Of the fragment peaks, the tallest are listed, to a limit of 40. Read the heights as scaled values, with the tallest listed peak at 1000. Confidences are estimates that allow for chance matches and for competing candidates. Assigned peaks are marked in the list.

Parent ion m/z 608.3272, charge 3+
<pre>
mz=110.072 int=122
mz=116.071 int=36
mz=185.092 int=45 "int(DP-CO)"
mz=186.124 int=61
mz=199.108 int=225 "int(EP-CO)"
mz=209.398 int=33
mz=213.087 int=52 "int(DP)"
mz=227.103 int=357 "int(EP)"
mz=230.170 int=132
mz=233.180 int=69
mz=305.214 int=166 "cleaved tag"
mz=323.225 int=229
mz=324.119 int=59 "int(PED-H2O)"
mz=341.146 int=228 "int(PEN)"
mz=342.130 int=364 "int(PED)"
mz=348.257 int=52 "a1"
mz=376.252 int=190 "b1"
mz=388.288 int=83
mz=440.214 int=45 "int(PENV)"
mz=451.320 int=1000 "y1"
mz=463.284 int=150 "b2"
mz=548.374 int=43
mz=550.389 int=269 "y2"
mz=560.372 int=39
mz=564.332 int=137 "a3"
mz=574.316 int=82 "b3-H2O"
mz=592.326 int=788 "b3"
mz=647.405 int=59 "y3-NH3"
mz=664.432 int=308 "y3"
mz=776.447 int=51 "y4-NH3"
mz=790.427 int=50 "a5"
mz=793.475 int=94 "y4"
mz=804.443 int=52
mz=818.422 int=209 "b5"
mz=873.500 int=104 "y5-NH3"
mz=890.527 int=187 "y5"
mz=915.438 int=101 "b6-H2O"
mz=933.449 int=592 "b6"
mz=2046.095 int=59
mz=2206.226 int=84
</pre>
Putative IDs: {"[TMTpro]-ASEPEDPENVK[TMTpro]": 0.99}
PTMs: a TMTpro tag on the N-terminus and a TMTpro tag on K11 | Mass error: -0.4 ppm | Intensity explained: 85% | Bonds covered: 9 of 10 | Species: Python bivittatus | Observed mass: 1821.960 Da

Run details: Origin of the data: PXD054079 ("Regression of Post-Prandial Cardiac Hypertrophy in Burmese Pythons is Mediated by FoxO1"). Taxon: Python bivittatus. Protein digestion was performed with trypsin. The instrument was Q Exactive HF-X. Note that fragments of known charge are reported as if singly charged.